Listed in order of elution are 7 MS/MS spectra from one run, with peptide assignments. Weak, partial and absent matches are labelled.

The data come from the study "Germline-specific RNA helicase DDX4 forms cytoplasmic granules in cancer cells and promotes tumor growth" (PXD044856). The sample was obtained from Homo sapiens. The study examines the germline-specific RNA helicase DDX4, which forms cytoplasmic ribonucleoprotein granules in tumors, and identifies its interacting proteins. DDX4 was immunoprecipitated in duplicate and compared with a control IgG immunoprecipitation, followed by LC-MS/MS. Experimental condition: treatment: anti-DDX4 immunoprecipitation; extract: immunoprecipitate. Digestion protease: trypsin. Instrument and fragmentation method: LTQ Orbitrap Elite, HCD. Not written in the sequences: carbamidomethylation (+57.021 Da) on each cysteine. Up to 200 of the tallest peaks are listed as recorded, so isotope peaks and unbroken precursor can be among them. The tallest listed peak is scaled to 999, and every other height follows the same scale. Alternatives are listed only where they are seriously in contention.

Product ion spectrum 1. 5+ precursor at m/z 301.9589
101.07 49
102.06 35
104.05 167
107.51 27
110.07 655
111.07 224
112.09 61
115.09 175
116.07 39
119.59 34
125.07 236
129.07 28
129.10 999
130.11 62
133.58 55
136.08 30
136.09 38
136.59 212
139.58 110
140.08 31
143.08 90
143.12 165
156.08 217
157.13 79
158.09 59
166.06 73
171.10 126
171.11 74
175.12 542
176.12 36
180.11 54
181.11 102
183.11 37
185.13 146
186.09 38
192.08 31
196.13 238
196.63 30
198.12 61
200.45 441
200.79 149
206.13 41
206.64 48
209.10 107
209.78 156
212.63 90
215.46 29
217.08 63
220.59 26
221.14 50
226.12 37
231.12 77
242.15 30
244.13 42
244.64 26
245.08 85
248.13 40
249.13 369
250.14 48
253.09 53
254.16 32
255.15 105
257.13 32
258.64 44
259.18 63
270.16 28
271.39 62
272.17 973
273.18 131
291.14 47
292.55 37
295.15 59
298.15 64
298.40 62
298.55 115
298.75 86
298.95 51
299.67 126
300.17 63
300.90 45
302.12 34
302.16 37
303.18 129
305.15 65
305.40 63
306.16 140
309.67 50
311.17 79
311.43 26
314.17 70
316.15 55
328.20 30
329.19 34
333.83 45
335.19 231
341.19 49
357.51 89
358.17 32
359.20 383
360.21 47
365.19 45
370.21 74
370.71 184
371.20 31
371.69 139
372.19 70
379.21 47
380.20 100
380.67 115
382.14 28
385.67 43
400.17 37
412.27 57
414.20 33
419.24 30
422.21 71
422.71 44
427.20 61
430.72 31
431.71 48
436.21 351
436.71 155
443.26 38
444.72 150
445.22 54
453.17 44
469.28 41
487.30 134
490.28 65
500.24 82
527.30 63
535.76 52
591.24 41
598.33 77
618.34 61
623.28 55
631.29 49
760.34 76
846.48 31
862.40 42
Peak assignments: 175.12 (y1 +R) | 272.17 (y2 +P) | 136.59 (y2 2+) | 359.20 (y3 +S) | 180.11 (y3 2+) | 487.30 (y4 +K) | 618.34 (y5 +M) | 309.67 (y5 2+) | 431.71 (y7 2+ +DE) | 500.24 (y8 2+ +H) | 333.83 (y8 3+) | 535.76 (y9 2+ +A) | 357.51 (y9 3+) | 133.58 (b2 2+ +KH) | 254.16 (b5 2+ +GLA) | 215.46 (b6 3+ +H) | 380.20 (b7 2+ +D) | 444.72 (b8 2+ +E) | 158.09 (y1-NH3) | 255.15 (y2-NH3) | 341.19 (y3-H2O) | 171.10 (y3-H2O 2+) | 365.19 (y6-H2O 2+) | 249.13 (b2-NH3) | 125.07 (b2-NH3 2+) | 306.16 (b3-NH3) | 419.24 (b4-NH3) | 490.28 (b5-NH3) | 314.17 (b6-NH3 2+) | 371.69 (b7-NH3 2+) | 436.21 (b8-NH3 2+) | 298.55 (p-NH3 5+) | 143.12 (int. GL-CO) | 157.13 (int. LA-CO) | 171.11 (int. GL) | 181.11 (int. AH-CO) | 185.13 (int. LA) | 209.10 (int. AH) | 217.08 (int. DE-CO) | 242.15 (int. GLA) | 245.08 (int. DE) | 253.09 (int. HD) | 379.21 (int. HGLA) | 382.14 (int. HDE) | 453.17 (int. AHDE) | 102.06 (Imm-E) | 104.05 (Imm-M) | 110.07 (Imm-H) | 112.09 (Imm-R-NH3) | 176.12 (y1 iso1) | 250.14 (b2-NH3 iso1) | 273.18 (y2 iso1) | 298.75 (p-NH3 5+ iso1) | 298.95 (p-NH3 5+ iso2) | 360.21 (y3 iso1) | 372.19 (b7-NH3 2+ iso1) | 436.71 (b8-NH3 2+ iso1) | 445.22 (b8 2+ iso1)
Proposed sequence: KHGLAHDEMKSPR
Confidence: 99%
Alternatives: none
Modified residues: none; Calculated mass: 1504.7569 Da; Residues whose order the peaks leave open: K1-H2, G3-L4

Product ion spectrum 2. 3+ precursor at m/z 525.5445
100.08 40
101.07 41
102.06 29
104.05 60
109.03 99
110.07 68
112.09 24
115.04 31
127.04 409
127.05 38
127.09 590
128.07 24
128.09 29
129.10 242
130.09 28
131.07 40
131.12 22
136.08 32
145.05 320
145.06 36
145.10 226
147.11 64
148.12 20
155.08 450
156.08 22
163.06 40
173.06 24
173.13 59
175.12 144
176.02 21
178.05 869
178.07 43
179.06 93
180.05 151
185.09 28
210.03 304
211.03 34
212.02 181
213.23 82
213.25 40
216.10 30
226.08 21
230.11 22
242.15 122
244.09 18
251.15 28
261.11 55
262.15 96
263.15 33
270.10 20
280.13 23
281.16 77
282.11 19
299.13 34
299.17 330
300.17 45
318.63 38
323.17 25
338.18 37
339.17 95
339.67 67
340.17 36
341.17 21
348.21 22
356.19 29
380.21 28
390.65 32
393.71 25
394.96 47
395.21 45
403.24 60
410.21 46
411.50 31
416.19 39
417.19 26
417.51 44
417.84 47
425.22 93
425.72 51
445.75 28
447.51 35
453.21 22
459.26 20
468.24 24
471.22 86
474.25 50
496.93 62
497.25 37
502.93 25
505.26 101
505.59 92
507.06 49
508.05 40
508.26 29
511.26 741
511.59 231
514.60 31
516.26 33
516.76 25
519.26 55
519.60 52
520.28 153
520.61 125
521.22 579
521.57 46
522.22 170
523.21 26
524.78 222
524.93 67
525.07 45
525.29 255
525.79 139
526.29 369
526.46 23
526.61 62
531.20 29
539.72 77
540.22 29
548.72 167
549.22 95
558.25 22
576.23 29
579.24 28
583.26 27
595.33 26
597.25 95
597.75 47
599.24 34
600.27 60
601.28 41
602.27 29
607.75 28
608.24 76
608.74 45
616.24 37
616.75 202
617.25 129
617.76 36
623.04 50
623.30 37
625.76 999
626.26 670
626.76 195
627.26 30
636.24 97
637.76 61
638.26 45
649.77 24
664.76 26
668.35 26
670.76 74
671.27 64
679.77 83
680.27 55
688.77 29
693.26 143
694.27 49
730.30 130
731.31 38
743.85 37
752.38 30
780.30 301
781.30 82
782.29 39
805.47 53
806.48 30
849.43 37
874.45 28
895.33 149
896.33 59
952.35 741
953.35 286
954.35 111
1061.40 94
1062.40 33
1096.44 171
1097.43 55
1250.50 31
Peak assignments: -
Proposed sequence: unidentified

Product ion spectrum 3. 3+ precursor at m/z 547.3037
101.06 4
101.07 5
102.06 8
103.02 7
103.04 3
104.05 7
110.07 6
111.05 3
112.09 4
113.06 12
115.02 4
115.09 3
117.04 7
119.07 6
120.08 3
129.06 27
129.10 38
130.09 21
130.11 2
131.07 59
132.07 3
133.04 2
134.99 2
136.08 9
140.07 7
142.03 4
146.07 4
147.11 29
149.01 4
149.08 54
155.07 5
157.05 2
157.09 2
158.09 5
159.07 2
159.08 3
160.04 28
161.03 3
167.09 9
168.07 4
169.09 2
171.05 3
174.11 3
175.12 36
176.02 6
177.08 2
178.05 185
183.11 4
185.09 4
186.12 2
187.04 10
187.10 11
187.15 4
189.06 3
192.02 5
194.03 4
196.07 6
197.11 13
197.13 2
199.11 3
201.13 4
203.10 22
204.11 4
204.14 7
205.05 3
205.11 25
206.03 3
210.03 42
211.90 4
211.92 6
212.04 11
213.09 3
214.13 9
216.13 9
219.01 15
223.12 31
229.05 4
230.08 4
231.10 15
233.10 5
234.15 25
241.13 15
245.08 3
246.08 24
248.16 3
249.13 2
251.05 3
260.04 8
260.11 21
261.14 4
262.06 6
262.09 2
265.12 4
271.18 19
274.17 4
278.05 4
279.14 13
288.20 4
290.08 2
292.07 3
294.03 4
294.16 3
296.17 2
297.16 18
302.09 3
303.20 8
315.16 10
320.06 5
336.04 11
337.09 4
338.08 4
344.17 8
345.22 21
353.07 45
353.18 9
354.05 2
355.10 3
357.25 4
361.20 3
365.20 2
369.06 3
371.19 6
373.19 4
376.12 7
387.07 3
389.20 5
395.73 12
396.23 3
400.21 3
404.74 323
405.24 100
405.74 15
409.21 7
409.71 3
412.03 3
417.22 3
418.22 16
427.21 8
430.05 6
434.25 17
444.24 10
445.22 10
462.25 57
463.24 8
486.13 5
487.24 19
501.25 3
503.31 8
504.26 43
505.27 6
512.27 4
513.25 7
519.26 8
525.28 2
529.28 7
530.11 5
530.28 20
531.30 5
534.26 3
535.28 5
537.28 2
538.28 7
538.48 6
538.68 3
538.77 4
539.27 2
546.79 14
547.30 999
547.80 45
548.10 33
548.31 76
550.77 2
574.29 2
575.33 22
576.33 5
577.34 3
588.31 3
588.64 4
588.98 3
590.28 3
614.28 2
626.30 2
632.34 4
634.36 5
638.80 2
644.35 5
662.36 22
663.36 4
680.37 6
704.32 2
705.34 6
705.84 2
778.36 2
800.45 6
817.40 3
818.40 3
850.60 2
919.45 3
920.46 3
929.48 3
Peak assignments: -
Proposed sequence: unidentified

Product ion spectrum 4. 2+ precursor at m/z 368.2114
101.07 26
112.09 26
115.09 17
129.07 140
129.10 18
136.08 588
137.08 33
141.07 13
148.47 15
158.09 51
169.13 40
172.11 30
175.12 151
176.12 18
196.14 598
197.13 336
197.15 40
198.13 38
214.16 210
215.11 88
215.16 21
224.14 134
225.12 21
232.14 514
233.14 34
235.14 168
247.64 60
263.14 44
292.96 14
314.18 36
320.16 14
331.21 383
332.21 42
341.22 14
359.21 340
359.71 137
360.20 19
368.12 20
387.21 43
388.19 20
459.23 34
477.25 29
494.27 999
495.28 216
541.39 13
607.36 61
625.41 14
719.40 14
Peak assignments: -
Proposed sequence: unassigned

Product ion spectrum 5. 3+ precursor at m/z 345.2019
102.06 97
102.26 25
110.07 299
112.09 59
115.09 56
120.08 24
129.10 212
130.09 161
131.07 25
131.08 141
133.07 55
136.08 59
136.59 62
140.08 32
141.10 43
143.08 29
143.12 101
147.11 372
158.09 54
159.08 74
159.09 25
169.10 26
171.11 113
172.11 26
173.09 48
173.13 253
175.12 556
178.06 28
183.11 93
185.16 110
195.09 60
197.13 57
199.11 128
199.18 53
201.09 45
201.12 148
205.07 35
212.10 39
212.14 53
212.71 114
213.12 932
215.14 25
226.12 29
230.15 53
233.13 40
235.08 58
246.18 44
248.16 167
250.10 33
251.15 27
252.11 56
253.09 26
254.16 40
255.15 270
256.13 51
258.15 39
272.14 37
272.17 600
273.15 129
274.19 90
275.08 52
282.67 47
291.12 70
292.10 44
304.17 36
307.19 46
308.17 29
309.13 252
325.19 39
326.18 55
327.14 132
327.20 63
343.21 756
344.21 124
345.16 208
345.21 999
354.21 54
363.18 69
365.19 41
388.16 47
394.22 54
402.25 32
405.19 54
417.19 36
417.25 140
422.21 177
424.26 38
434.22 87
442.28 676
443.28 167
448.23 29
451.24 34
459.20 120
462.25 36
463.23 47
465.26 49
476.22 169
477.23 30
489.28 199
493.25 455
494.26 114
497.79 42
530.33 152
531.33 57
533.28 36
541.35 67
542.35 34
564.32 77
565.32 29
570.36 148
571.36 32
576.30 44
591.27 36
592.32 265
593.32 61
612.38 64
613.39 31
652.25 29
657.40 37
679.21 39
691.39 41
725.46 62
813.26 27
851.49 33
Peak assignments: 175.12 (y1 +R) | 272.17 (y2 +P) | 136.59 (y2 2+) | 343.21 (y3 +A) | 172.11 (y3 2+) | 442.28 (y4 +V) | 541.35 (y5 +V) | 612.38 (y6 +A) | 725.46 (y7 +L) | 307.19 (y9 3+ +GH) | 309.13 (b3 +NGH) | 422.21 (b4 +L) | 493.25 (b5 +A) | 592.32 (b6 +V) | 691.39 (b7 +V) | 158.09 (y1-NH3) | 254.16 (y2-H2O) | 255.15 (y2-NH3) | 326.18 (y3-NH3) | 291.12 (b3-H2O) | 292.10 (b3-NH3) | 405.19 (b4-NH3) | 476.22 (b5-NH3) | 394.22 (a4) | 465.26 (a5) | 141.10 (int. AP-CO) | 143.12 (int. AV-CO) | 169.10 (int. AP) | 171.11 (int. AV) | 195.09 (int. GH) | 251.15 (int. HL) | 308.17 (int. GHL) | 110.07 (Imm-H) | 112.09 (Imm-R-NH3) | 344.21 (y3 iso1) | 443.28 (y4 iso1) | 477.23 (b5-NH3 iso1) | 494.26 (b5 iso1) | 542.35 (y5 iso1) | 593.32 (b6 iso1)
Proposed sequence: NGHLAVVAPR
Confidence: 98%
Alternatives: none
Modified residues: none; Calculated mass: 1032.5829 Da; Residues whose order the peaks leave open: G2-H3

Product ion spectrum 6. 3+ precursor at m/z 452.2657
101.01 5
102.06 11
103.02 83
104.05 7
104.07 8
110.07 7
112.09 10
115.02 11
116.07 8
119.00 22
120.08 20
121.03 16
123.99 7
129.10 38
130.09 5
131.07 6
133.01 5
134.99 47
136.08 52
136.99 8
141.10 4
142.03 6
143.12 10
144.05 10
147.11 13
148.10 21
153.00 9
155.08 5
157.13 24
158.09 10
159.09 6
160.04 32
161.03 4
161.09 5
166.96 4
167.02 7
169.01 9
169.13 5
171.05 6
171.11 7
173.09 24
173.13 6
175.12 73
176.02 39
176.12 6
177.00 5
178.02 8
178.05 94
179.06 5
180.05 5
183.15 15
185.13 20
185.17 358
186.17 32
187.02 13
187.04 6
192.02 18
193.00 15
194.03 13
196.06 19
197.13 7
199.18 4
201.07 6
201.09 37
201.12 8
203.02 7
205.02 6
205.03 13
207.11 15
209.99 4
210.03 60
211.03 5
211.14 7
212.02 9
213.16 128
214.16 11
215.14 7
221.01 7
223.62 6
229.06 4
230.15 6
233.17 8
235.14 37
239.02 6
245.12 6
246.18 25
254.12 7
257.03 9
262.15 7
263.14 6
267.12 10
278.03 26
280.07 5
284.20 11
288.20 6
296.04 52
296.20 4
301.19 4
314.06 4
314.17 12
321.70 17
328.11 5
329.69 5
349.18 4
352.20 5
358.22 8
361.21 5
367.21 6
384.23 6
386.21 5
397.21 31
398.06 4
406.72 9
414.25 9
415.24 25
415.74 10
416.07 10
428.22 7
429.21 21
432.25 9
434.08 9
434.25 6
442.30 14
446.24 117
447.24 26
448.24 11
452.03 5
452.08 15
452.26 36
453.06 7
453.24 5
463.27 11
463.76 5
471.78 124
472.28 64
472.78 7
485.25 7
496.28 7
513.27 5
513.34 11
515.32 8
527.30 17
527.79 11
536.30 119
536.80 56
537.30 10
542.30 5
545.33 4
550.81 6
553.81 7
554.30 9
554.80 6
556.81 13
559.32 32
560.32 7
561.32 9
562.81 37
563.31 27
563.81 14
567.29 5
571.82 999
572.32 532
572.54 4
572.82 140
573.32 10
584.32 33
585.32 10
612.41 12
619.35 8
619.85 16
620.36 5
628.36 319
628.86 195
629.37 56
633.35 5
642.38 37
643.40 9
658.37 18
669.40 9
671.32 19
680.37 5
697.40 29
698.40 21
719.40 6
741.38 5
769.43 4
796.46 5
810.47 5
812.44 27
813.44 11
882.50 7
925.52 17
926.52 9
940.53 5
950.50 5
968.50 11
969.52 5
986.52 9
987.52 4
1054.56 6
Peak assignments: 175.12 (y1 +R) | 262.15 (y2 +S) | 349.18 (y3 +S) | 446.24 (y4 +P) | 223.62 (y4 2+) | 559.32 (y5 +I) | 358.22 (y6 2+ +R) | 415.24 (y7 2+ +N) | 471.78 (y8 2+ +L) | 536.30 (y9 2+ +E) | 571.82 (y10 2+ +A) | 628.36 (y11 2+ +L) | 213.16 (b2 +VL) | 284.20 (b3 +A) | 796.46 (b7) | 158.09 (y1-NH3) | 245.12 (y2-NH3) | 428.22 (y4-H2O) | 429.21 (y4-NH3) | 542.30 (y5-NH3) | 812.44 (y7-NH3) | 406.72 (y7-NH3 2+) | 925.52 (y8-NH3) | 463.27 (y8-NH3 2+) | 1054.56 (y9-NH3) | 527.30 (y9-H2O 2+) | 527.79 (y9-NH3 2+) | 562.81 (y10-H2O 2+) | 619.35 (y11-H2O 2+) | 619.85 (y11-NH3 2+) | 185.17 (a2) | 157.13 (int. LA-CO) | 173.09 (int. AE-CO) | 183.15 (int. IP-CO) | 185.13 (int. LA) | 201.09 (int. AE) | 211.14 (int. IP) | 314.17 (int. LAE) | 102.06 (Imm-E) | 112.09 (Imm-R-NH3) | 176.12 (y1 iso1) | 186.17 (a2 iso1) | 214.16 (b2 iso1) | 415.74 (y7 2+ iso1) | 447.24 (y4 iso1) | 472.28 (y8 2+ iso1) | 472.78 (y8 2+ iso2) | 536.80 (y9 2+ iso1) | 537.30 (y9 2+ iso2) | 560.32 (y5 iso1) | 563.31 (y10-H2O 2+ iso1) | 563.81 (y10-H2O 2+ iso2) | 572.32 (y10 2+ iso1) | 572.82 (y10 2+ iso2) | 573.32 (y10 2+ iso3) | 628.86 (y11 2+ iso1) | 629.37 (y11 2+ iso2) | 813.44 (y7-NH3 iso1) | 926.52 (y8-NH3 iso1)
Proposed sequence: VLAELNRIPSSR
Confidence: 99%
Alternatives: none
Modified residues: none; Calculated mass: 1353.7728 Da; Residues whose order the peaks leave open: none

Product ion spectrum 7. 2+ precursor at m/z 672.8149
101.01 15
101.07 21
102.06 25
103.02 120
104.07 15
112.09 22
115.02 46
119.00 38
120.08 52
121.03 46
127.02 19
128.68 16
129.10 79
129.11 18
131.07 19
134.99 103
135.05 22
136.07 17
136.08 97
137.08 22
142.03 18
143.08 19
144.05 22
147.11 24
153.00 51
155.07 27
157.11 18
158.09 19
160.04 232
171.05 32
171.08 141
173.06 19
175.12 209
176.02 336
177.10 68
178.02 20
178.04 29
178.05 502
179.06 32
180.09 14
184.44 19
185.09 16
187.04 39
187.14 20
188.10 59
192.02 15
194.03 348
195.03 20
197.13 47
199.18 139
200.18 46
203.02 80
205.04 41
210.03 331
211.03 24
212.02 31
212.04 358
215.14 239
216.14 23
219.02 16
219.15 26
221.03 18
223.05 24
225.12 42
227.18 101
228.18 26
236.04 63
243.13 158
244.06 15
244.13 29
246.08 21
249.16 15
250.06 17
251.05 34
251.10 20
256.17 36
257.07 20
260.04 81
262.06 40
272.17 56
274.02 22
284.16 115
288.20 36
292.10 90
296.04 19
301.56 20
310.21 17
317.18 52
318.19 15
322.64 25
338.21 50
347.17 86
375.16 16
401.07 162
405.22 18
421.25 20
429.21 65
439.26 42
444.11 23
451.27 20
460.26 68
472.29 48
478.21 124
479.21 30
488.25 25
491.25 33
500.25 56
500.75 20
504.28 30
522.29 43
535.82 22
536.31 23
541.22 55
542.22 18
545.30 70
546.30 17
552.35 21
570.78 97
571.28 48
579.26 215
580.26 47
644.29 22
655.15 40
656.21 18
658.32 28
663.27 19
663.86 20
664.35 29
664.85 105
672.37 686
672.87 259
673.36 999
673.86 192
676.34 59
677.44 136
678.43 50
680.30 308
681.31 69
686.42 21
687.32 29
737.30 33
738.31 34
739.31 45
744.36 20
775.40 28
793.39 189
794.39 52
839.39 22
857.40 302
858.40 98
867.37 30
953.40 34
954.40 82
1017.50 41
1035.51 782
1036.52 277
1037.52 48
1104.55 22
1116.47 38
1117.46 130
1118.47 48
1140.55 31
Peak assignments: -
Proposed sequence: unidentified